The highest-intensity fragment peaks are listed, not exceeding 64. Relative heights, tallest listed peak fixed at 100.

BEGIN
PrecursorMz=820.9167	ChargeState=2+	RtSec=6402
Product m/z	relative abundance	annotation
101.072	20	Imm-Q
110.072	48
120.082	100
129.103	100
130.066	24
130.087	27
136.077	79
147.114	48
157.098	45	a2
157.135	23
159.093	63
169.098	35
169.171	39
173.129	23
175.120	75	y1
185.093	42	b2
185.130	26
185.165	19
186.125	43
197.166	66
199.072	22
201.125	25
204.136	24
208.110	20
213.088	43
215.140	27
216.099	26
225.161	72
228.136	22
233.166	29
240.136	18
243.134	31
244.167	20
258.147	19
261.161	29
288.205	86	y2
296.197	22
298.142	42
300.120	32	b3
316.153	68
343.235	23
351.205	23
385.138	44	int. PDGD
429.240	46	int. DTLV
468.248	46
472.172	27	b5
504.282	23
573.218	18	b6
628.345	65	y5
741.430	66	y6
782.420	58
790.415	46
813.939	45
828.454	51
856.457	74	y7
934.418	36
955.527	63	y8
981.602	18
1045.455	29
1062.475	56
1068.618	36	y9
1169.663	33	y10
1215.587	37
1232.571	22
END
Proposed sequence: SPDGDTLVDLPQDLR (confidence 99%)
PTMs: none | Formula: C69H113N19O27 | Theoretical neutral mass: 1639.8053 Da | Mass error: +8.2 ppm | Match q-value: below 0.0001 | From protein: RNA polymerase-associated protein CTR9 (CTR9, A0A1D8PQM5) | Residues: 548-562 | Protein's organism: Candida albicans | Neutral mass: 1639.819 Da

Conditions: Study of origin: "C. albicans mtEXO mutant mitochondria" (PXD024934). Species sampled: Candida albicans. Experimental condition: material: isolated mitochondria; extract: FASP trypsin digest. The digesting enzyme was trypsin. The spectra come from LTQ Orbitrap Elite, and fragmentation was by HCD.